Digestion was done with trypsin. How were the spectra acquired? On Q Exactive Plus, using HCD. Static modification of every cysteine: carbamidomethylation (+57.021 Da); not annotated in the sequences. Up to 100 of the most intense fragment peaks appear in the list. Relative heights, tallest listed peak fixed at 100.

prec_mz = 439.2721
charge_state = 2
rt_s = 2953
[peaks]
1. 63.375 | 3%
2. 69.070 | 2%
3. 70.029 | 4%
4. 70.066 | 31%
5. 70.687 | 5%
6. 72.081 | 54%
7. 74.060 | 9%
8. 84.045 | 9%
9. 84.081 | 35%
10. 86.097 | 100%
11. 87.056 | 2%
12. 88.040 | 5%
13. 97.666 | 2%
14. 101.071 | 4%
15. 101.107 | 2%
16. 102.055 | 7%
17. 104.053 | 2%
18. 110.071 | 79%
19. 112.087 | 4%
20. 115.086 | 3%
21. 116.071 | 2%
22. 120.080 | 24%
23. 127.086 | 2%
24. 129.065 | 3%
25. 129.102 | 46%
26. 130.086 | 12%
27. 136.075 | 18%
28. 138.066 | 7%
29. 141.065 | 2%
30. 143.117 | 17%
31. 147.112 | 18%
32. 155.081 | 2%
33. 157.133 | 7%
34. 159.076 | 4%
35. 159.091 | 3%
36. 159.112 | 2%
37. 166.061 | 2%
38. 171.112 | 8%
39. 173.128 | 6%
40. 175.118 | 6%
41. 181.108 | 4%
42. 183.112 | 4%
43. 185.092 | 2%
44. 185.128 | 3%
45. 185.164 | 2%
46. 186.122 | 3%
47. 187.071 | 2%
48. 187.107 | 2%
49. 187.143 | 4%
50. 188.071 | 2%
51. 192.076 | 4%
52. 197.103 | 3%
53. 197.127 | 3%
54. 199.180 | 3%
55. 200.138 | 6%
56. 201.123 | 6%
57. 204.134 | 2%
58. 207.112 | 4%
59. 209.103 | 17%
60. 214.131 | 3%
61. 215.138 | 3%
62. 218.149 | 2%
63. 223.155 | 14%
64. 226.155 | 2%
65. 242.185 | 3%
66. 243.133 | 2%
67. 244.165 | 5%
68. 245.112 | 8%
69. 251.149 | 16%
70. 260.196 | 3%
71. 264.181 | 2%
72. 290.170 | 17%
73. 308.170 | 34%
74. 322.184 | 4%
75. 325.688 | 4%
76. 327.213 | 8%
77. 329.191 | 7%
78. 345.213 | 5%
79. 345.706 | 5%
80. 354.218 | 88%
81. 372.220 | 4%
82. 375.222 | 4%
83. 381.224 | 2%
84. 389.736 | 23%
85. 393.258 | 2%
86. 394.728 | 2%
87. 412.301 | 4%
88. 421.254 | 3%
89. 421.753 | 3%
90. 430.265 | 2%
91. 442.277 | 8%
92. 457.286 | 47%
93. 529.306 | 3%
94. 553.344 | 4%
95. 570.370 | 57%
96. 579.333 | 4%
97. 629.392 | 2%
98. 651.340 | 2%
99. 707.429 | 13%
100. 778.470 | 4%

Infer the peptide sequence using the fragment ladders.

Precursor neutral mass is 876.530 Da (m/z 439.2721, charge state 2+).

y ions: C-terminus first, starting mass water plus a proton (19.018):
y1 147.112: +128.094 = K
y2 244.165: +97.053 = P
y4 457.286: +213.121 = a gap (could be G + R, or N + V, in either order)
y5 570.370: +113.084 = L/I
y6 707.429: +137.059 = H
y7 778.470: +71.041 = A
Last y ion to MH+: 99.07 = V

The b series is read from the N-terminus and starts from a proton (1.007):
b2 171.112: +170.105 = a gap (could be A + V, or G + L/I, in either order)
b3 308.170: +137.058 = H
b4 421.254: +113.084 = L/I

That gives VAHL[gap 213.121]PK; these steps do not settle the rest. L = Leu or Ile.

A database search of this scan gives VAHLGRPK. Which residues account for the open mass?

213.121 = GR (calculated 213.123)
Peptide mass: 876.529 Da (calculated).

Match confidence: confident, 99%
Peak assignments:
- y1, 147.112
- y2, 244.165
- y4, 457.286
- y5, 570.370
- y6, 707.429
- y6(2+), 354.218
- y7, 778.470
- y7(2+), 389.736
- b2, 171.112
- b3, 308.170
- b4, 421.254
- y1-H2O, 129.102
- y1-NH3, 130.086
- y2-H2O, 226.155
- y5-NH3, 553.344
- y6-NH3(2+), 345.706
- y7-NH3(2+), 381.224
- a2, 143.117
- a4, 393.258
- parent-H2O(2+), 430.265
- int AH-CO, 181.108
- int AH, 209.103
- int GR, 214.131
- int HL-CO, 223.155
- int HL, 251.149
- int AHL, 322.184
- int LGR, 327.213
- P immonium, 70.066
- V immonium, 72.081
- K-NH3 immonium, 84.081
- L/I immonium, 86.097
- K immonium, 101.107
- H immonium, 110.071
- R-NH3 immonium, 112.087